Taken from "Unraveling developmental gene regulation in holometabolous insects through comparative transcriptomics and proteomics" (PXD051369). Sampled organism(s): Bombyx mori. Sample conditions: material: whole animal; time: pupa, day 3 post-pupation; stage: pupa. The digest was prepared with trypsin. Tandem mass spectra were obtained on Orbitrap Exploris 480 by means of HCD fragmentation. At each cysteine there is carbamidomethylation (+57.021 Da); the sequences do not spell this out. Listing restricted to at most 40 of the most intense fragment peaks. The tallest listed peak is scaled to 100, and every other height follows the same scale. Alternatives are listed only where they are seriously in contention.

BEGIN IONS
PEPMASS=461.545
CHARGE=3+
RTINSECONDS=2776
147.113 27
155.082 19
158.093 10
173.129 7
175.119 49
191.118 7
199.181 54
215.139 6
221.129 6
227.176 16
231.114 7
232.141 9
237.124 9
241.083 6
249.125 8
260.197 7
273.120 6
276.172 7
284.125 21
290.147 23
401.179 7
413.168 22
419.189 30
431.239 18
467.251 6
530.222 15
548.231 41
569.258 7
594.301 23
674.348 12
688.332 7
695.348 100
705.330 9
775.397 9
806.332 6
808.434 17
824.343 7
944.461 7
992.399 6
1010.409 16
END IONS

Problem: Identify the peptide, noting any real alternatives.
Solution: FKPGEEFEEDR
Estimated probability: 0.99

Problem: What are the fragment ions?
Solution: 158.093 (y1-NH3) | 175.119 (y1) | 273.120 (y2-NH3) | 276.172 (b2) | 284.125 (internal-PGE) | 290.147 (y2) | 401.179 (y3-H2O) | 413.168 (internal-PGEE) | 419.189 (y3) | 530.222 (y4-H2O) | 548.231 (y4) | 688.332 (b6) | 806.332 (y6-H2O) | 824.343 (y6) | 992.399 (y8-H2O) | 1010.409 (y8)
Likely co-fragmented peptide: LLTYNAAR [z=2] - 227.176 (b2) | 431.239 (y4) | 594.301 (y5) | 695.348 (y6) | 808.434 (y7)